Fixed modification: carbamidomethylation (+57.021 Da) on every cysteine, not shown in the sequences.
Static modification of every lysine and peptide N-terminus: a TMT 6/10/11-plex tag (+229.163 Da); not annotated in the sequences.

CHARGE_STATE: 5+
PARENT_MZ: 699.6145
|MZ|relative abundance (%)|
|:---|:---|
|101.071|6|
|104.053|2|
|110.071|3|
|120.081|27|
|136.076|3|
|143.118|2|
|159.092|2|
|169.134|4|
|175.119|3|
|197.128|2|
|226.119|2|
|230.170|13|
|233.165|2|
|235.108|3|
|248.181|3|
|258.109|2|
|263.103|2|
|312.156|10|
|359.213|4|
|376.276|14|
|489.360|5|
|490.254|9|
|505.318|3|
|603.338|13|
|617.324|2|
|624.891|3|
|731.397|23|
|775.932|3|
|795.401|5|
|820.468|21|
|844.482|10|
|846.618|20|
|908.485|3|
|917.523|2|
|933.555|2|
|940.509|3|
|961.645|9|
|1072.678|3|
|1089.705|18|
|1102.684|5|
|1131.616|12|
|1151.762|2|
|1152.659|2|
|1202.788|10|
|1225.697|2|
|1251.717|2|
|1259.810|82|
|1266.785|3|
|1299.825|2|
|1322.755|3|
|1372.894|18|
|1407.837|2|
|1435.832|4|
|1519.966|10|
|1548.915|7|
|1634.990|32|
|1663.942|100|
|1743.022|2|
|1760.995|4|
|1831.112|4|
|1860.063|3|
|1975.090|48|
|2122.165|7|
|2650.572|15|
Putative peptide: EMIQLPGARPILDPVDFLGLQDKIK, probability 0.99
Modifications: only the fixed ones; Theoretical neutral mass: 3493.0351 Da; Error: +0.3 ppm; Explained intensity: 85%; Bond coverage: 21 of 24; Taxon: Homo sapiens; Measured neutral mass: 3493.036 Da; Residues whose order the peaks leave open: P6-R9
Assignments:
| m/z | ion |
|---|---|
| 1663.942 | b13+ |
| 1259.810 | y7+ |
| 1975.090 | b16+ |
| 1634.990 | y10+ |
| 120.081 | imm. F |
| 731.397 | b4+ |
| 846.618 | y3+ |
| 1089.705 | y5+ |
| 1372.894 | y8+ |
| 2650.572 | y20+ |
| 376.276 | y1+ |
| 603.338 | b3+ |
| 230.170 | tag ion |
| 312.156 | internal-DPV |
| 1519.966 | y9+ |
| 1202.788 | y6+ |
| 844.482 | b5+ |
| 490.254 | b2+ |
| 961.645 | y4+ |
| 1548.915 | b12+ |
| 2122.165 | b17+ |
| 101.071 | imm. Q |
| 489.360 | y2+ |
| 1760.995 | b14+ |
| 169.134 | internal-PV-CO |
| 359.213 | b1+ |
| 1435.832 | b11+ |
| 1831.112 | y12+ |
| 235.108 | internal-DF-CO |
| 1072.678 | y5-NH3+ |
| 1860.063 | b15+ |
| 1322.755 | b10+ |
| 1225.697 | b9+ |
| 1407.837 | a11+ |
| 263.103 | internal-DF |
| 104.053 | imm. M |
| 226.119 | internal-PGA |
| 197.128 | internal-PV |

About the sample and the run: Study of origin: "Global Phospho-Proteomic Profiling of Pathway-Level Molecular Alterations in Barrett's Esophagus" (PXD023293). The sample comes from Homo sapiens. Recorded for this sample: material: esophageal biopsy; multiplexed: Barrett's esophagus, paired adjacent normal and non-Barrett's control biopsies. Proteolysis was carried out with trypsin. Instrument of acquisition: Q Exactive HF-X. Peaks come from MaxQuant's processed lists, in which most multiply charged fragments are given as 1+.